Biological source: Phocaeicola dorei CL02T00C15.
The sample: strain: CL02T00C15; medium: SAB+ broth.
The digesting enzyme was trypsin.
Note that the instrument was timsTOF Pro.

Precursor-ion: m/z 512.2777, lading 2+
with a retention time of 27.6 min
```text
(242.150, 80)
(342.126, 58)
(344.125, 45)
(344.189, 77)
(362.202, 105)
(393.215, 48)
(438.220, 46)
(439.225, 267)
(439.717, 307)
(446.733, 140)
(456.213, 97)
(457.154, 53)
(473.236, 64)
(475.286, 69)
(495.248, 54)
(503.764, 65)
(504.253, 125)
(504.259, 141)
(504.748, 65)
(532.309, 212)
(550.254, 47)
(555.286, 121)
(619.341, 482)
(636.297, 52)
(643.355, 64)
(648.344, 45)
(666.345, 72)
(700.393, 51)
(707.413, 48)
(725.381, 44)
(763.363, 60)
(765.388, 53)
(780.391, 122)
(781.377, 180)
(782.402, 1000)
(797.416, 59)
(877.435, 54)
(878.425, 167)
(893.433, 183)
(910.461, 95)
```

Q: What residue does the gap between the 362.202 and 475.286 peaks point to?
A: Measured gap 113.084 versus residue mass 113.084: a match to leucine or isoleucine (L/I).

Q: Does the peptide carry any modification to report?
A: Modifications to report: none.

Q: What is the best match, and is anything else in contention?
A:
1. LQYSGLQSK, 0.99

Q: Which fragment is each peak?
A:
242.150	b2
344.189	y3-H2O
362.202	y3
446.733	y8-H2O^2
475.286	y4
503.764	parent-NH3^2
532.309	y5
619.341	y6
782.402	y7
877.435	b8
893.433	y8-NH3
910.461	y8

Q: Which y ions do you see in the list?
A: y3, y4, y5, y6, y7 and y8.